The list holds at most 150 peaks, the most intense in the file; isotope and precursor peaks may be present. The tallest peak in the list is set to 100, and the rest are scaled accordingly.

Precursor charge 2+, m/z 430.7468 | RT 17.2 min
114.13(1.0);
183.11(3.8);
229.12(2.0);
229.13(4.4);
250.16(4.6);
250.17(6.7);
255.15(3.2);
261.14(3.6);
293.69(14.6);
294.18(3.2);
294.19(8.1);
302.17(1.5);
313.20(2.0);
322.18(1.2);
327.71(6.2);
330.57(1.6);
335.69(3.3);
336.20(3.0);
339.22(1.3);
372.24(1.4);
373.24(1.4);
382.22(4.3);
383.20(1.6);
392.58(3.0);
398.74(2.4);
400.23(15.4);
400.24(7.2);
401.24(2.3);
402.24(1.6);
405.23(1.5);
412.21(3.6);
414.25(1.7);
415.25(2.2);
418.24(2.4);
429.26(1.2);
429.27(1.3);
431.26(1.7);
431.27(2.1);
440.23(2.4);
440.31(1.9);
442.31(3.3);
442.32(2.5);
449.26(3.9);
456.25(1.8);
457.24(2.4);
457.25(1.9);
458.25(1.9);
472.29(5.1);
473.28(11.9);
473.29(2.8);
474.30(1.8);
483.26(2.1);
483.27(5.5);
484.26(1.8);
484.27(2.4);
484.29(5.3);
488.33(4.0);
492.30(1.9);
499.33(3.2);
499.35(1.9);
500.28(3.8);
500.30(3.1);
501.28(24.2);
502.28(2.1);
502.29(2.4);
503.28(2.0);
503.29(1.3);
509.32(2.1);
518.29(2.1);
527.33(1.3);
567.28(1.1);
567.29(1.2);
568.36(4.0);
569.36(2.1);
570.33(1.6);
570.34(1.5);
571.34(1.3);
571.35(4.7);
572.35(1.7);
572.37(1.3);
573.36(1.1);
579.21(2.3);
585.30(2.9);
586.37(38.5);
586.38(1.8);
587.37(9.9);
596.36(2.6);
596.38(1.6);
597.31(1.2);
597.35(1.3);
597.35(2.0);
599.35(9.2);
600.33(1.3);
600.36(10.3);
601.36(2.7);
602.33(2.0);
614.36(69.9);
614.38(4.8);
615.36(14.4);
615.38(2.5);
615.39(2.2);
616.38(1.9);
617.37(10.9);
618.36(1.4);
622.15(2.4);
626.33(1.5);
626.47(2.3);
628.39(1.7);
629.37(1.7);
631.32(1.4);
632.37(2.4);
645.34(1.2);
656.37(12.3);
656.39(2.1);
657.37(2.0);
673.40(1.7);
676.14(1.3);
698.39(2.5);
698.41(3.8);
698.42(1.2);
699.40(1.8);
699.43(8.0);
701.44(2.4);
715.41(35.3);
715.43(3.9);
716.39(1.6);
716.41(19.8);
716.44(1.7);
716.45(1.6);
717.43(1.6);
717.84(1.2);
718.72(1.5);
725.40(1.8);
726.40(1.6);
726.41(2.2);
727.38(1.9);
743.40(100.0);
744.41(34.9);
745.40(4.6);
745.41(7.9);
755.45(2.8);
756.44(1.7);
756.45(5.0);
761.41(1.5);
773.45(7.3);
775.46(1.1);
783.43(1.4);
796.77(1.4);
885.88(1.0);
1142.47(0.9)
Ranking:
* SGVRTLEV (99%)
PTMs: none | Chemical formula: C36H65N11O13 | Calculated mass: 859.4763 Da | Precursor mass error: +3.2 ppm | Intensity explained: 58% | Backbone bonds with an ion: 6 of 7 | Protein: Protein FAM135A (Fam135a, Q6NS59) | Position in protein: 652-659
Fragment matches: y5 (617.37), y7 (773.45), b4 (400.23), b5 (501.28), b6 (614.36), b7 (743.40), y2-H2O (229.12), y5-H2O (599.35), y5-NH3 (600.33), y6-H2O (698.42), y7-H2O (755.45), b4-H2O (382.22), b4-NH3 (383.20), b5-H2O (483.27), b5-NH3 (484.26), b6-H2O (596.36), b7-H2O (725.40), a4 (372.24), a5 (473.28), a6 (586.37), a7 (715.41), GVR internal (313.20), GVRT internal (414.25), RTLE internal (500.28), b4 iso1 (401.24), b5 iso1 (502.28), a6 iso1 (587.37), b6 iso1 (615.36), a7 iso1 (716.41), b7-H2O iso1 (726.40), b7 iso1 (744.41), b7 iso2 (745.41)

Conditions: The material is from Mus musculus. Conditions of this sample: material: plasma; extract: endogenous peptide extract. The peptides were not produced by a protease digestion step. Tandem mass spectra were obtained on timsTOF HT.